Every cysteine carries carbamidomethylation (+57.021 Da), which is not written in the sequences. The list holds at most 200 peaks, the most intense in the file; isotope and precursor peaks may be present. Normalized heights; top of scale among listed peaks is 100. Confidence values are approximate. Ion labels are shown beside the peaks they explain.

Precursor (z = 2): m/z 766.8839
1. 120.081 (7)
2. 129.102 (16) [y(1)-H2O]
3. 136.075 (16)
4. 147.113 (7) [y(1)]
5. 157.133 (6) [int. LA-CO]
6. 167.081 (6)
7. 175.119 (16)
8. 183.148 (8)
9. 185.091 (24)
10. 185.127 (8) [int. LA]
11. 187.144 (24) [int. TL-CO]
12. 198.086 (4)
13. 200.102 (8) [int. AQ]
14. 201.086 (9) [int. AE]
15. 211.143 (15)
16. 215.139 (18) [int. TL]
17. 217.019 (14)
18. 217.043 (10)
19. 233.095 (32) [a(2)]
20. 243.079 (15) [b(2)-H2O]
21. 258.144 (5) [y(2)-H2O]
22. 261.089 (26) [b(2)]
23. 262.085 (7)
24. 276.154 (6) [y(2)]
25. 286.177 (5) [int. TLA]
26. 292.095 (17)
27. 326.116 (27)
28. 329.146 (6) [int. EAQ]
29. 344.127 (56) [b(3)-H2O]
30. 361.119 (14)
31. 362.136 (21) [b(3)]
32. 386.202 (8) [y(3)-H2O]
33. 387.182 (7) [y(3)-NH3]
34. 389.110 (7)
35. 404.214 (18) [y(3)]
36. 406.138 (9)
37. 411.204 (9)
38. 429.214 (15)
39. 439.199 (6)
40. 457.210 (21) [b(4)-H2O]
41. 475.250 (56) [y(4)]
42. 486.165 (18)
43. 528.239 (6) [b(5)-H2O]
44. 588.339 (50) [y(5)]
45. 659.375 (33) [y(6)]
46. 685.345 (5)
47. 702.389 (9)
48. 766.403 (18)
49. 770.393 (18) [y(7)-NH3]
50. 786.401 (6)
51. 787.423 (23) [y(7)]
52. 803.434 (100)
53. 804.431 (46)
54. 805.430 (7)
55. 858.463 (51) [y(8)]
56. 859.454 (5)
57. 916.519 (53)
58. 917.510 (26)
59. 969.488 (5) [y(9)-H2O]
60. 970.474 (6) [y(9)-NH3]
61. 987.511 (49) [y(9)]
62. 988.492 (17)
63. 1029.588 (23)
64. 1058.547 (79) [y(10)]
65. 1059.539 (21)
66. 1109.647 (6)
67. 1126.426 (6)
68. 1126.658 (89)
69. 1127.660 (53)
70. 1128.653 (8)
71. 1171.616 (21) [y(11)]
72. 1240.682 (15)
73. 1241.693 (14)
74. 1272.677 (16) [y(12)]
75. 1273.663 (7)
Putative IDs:
#1 EMTLAEAQALAQEK, secure, 99%
Modified residues: none; Formula: C64H109N17O24S; Calculated mass: 1531.7552 Da; Precursor mass error: -1.3 ppm; Intensity explained: 48%; Bonds covered: 12 of 13; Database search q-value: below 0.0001; Protein match: Lysine--tRNA ligase (lysS, Q8DUW8); Protein positions: 338-351; Organism: Streptococcus mutans; Residues the ladder does not order: E1-M2
Likely also present: SGM[Oxidation]NPLITNSLVNR/2 at m/z 766.39, with y(1) 175.119, b(3) 292.095, b(4) 406.138, y(6) 702.389, y(7) 803.434, y(8) 916.519, y(10) 1126.658

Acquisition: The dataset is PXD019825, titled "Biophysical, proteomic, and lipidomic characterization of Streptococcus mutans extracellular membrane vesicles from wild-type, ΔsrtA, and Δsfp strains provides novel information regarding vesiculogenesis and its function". Species: Streptococcus mutans serotype C. Conditions of this sample: material: cytoplasmic membrane; medium: Terleckyj defined medium; genotype: srtA deletion. The proteins underwent trypsin digestion. Acquired on Q Exactive HF.